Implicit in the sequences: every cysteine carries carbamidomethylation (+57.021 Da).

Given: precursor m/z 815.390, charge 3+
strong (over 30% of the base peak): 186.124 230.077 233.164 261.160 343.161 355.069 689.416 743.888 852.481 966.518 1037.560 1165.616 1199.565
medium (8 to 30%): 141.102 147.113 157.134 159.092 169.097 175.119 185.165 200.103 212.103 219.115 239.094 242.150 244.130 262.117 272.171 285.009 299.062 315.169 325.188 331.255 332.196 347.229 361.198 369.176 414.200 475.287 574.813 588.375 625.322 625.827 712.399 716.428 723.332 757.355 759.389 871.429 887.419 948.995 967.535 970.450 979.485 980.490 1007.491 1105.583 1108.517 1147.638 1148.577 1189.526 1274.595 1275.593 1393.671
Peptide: DNLAQQSFNMEQANYTIQSLK isolated at M+1
Reliability: strong, 85%
Not ruled out: another sequence or form [very weak, 15%]
PTMs: none; Chemical formula: C104H163N29O37S; Intensity explained: 40%; Bonds covered: 14 of 20; Protein's organism: Homo sapiens; Residues the ladder does not order: D1-N2, F8-E11, S19-L20
Annotated peaks: 147.113 is y1, 230.077 is b2, 315.169 is a3, 343.161 is b3, 347.229 is y3, 414.200 is b4, 475.287 is y4, 588.375 is y5, 689.416 is y6, 757.355 is b7, 852.481 is y7, 887.419 is y15^2, 966.518 is y8, 1037.560 is y9, 1148.577 is y10-NH3, 1165.616 is y10

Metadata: Biological source: Homo sapiens. The sample: strain: HEK293T; material: virus-like particles; genotype: GAG-eDHFR bait; treatment: methotrexate-linked simvastatin. The protease here was trypsin. Fragmentation type: HCD.